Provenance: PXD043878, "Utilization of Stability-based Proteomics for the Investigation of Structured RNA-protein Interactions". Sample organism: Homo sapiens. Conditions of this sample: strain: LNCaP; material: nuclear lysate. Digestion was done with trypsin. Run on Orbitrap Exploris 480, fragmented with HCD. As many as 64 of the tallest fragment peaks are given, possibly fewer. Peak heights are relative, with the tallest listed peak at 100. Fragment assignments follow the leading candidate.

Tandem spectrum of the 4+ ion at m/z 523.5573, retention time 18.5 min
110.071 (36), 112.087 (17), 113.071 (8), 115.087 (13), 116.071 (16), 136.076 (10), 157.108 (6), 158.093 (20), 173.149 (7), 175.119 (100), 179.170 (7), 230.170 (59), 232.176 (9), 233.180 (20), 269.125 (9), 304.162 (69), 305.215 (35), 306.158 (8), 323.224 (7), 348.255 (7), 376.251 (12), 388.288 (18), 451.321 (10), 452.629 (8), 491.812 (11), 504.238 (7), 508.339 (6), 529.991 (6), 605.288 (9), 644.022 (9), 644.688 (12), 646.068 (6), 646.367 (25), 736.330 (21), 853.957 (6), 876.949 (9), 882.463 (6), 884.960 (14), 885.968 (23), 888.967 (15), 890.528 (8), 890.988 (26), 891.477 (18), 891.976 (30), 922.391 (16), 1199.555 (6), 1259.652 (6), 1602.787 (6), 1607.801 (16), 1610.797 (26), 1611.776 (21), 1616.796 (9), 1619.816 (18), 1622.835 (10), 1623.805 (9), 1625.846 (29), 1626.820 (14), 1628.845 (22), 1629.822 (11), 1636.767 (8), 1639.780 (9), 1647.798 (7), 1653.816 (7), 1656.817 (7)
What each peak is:
y1 +R 175.119
y2 +E 304.162
y4 +AE 504.238
y5 +T 605.288
y6 +M 736.330
y8 +GE 922.391
b4+++ 452.629
b6+++ +MT 529.991
y1-H2O 157.108
y1-NH3 158.093
R-NH3 immonium 112.087
intact tag 305.215
Peptide call: [TMTpro]-K[TMTpro]K[TMTpro]GEMTAEER, 0.99
Chemical formula: C71[13C]21H158N18[15N]6O27S | Share of listed intensity explained: 30% | Source protein: Probable ATP-dependent RNA helicase DDX27 (DDX27, Q96GQ7) | Position in protein: 659-668